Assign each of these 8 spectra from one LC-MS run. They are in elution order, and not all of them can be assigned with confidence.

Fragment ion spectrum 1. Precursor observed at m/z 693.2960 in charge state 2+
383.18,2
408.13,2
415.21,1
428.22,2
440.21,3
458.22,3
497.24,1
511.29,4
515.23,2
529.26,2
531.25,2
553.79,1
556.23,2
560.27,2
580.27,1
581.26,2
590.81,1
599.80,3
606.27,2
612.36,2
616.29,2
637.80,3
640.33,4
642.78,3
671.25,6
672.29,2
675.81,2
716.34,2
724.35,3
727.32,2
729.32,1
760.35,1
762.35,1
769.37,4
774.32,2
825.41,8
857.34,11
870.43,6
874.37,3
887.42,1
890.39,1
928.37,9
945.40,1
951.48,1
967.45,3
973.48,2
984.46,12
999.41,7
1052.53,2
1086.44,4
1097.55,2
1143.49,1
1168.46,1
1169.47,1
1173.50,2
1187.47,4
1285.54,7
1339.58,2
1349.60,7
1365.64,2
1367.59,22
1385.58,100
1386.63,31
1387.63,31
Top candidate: TPTSAAWDSPESH (strong, 90%)
Ions assigned:
mz,ion
440.21,b5-H2O
458.22,b5
529.26,b6
556.23,y5
642.78,y12^2
671.25,y6
857.34,y7
928.37,y8
999.41,y9
1086.44,y10
1143.49,b11
1169.47,y11-H2O
1385.58,prec

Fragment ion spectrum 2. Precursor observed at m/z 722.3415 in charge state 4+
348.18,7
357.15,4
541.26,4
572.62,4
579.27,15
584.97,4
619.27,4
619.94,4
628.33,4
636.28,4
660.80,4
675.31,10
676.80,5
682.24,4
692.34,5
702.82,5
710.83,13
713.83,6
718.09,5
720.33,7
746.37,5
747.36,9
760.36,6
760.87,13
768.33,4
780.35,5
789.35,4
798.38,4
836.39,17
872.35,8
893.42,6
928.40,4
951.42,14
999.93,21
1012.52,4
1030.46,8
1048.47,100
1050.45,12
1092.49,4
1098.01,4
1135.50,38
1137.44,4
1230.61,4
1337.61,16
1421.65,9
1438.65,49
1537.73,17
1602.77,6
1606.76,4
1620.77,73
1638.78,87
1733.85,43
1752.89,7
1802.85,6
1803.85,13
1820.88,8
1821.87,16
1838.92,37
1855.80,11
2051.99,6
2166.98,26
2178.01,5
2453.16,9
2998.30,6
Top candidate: QTDHIGHTGYINTVTISPDGSLC(+57.02)ASGGK (strong, 90%)
Ions assigned:
mz,ion
348.18,y4
579.27,y6
660.80,b12-NH3^2
675.31,y14^2
692.34,y7
710.83,b13-H2O^2
718.09,prec-NH3^4
760.36,b14-H2O^2
760.87,b14-NH3^2
789.35,b7
836.39,y9
951.42,y10
1030.46,y11-H2O
1048.47,y11
1092.49,b10-H2O
1098.01,b21^2
1135.50,y12
1337.61,b12
1421.65,b13-NH3
1438.65,b13
1537.73,b14
1620.77,b15-H2O
1638.78,b15
1733.85,b16-H2O
1820.88,b17-H2O
1821.87,b17-NH3
1838.92,b17
2178.01,b21-NH3

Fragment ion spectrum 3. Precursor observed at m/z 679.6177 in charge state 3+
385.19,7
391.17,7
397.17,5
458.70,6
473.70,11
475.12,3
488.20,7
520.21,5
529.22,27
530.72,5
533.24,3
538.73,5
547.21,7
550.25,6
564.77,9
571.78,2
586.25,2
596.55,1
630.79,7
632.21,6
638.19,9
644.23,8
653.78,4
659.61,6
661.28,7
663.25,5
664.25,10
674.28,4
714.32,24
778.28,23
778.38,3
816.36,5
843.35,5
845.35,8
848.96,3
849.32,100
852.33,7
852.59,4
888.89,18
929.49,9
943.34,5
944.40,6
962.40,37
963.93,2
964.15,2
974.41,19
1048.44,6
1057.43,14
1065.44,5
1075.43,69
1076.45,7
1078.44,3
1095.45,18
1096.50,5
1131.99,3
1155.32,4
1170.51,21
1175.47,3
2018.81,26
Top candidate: GGHVAEYMETLADDDEER (strong, 90%)
Ions assigned:
mz,ion
529.22,b10-H2O^2
533.24,b6-H2O
663.25,y5
714.32,b7
778.28,y6
845.35,b8
849.32,y7
962.40,y8
1057.43,b10-H2O
1075.43,b10
1170.51,b11-H2O

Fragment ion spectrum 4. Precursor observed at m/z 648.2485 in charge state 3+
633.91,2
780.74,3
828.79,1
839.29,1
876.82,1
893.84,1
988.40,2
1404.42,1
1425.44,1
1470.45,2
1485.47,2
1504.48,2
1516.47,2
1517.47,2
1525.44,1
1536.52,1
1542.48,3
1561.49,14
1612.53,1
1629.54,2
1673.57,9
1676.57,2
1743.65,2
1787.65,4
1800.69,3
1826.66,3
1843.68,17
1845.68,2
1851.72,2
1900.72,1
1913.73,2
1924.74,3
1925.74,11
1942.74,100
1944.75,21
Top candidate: VGLIGSC(+57.02)TNSSYEDMTR and an iron(III) ion in place of three protons (+52.911 Da), position not fixed by the fragments (weak, 40%) / other (weak, 60%)
Ions assigned:
mz,ion
780.74,y13^2
828.79,y14-NH3^2
893.84,y15^2
1485.47,y12-H2O
1542.48,y13-H2O
1673.57,y14
1826.66,y16-NH3
1843.68,y16

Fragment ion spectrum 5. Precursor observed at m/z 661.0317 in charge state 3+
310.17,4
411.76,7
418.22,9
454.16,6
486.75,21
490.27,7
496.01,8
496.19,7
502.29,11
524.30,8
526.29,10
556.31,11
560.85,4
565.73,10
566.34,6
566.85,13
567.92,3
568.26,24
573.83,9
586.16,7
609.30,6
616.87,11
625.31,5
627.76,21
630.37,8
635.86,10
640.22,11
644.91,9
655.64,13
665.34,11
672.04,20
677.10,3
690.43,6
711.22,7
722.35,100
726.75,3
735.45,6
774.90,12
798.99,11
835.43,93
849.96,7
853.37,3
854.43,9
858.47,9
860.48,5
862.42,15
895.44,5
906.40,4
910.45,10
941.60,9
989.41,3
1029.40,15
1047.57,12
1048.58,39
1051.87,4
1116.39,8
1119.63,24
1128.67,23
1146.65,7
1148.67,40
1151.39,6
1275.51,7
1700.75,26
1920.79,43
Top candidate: unassigned

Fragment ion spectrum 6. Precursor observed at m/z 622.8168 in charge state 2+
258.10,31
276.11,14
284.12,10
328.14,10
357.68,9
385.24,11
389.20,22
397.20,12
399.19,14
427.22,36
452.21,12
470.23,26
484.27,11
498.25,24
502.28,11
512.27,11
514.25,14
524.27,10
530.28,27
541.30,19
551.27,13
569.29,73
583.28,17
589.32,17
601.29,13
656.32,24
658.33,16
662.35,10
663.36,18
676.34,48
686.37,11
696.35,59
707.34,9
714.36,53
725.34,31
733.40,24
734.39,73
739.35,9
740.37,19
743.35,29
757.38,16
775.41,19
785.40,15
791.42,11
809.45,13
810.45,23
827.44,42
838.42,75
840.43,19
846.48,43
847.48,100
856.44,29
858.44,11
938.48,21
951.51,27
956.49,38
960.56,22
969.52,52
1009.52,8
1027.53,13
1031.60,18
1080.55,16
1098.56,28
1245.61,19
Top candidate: AAPTEVSSILEQ (very strong, 99%)
Ions assigned:
mz,ion
276.11,y2
328.14,int. PTE
389.20,y3
452.21,b5-H2O
470.23,b5
484.27,y4-H2O
502.28,y4
514.25,int. PTEVS
551.27,b6-H2O
569.29,b6
589.32,y5
656.32,b7
658.33,y6-H2O
676.34,y6
725.34,b8-H2O
743.35,b8
775.41,y7
838.42,b9-H2O
856.44,b9
951.51,b10-H2O
969.52,b10
1080.55,b11-H2O
1098.56,b11

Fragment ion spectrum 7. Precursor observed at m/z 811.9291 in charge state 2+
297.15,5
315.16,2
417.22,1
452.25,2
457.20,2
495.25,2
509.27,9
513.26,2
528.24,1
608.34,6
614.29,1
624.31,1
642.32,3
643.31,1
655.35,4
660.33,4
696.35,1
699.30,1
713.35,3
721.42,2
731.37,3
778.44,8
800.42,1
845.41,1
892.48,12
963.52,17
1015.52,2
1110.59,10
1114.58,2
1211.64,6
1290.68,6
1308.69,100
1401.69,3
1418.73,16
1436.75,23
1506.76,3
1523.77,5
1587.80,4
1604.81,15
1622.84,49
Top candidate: VSQPTFANGLVGGFTK (very strong, 99%)
Ions assigned:
mz,ion
297.15,b3-H2O
315.16,b3
452.25,y4
495.25,b5-H2O
509.27,y5
513.26,b5
608.34,y6
642.32,b6-H2O
643.31,b6-NH3
660.33,b6
713.35,b7-H2O
721.42,y7
731.37,b7
778.44,y8
845.41,b8
892.48,y9
963.52,y10
1015.52,b10
1110.59,y11
1114.58,b11
1211.64,y12
1290.68,y13-H2O
1308.69,y13
1418.73,y14-H2O
1436.75,y14
1506.76,y15-NH3
1523.77,y15
1622.84,prec

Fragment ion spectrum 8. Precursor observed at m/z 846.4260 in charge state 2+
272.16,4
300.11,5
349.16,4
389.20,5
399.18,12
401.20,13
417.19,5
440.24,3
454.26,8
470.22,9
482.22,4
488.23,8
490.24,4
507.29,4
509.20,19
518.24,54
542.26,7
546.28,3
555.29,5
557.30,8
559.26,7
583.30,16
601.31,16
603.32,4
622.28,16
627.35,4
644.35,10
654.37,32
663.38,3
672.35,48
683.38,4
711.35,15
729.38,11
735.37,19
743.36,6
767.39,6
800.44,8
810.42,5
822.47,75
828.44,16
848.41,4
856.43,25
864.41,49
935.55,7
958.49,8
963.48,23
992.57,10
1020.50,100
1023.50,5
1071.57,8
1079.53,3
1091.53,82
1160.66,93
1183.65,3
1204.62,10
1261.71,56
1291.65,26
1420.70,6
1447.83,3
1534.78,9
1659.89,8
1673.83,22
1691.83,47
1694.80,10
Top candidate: SAIESLAGVEILC(+57.02)SDK (very strong, 99%)
Ions assigned:
mz,ion
272.16,b3
349.16,y3
401.20,b4
470.22,b5-H2O
488.23,b5
509.20,y4
583.30,b6-H2O
601.31,b6
622.28,y5
672.35,b7
711.35,b8-H2O
729.38,b8
735.37,y6
767.39,y14^2
800.44,a9
810.42,b9-H2O
828.44,b9
864.41,y7
963.48,y8
1020.50,y9
1091.53,y10
1183.65,b12
1204.62,y11
1291.65,y12
1420.70,y13
1691.83,prec

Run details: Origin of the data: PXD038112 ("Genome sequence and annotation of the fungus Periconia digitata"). Sample origin: Periconia digitata. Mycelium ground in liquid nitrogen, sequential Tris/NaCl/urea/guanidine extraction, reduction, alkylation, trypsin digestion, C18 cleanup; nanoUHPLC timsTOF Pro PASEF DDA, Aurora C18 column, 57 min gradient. Experimental condition: strain: Y3 (CNCM I-4278); material: mycelium. The digest was prepared with trypsin. Tandem mass spectra were obtained on timsTOF Pro.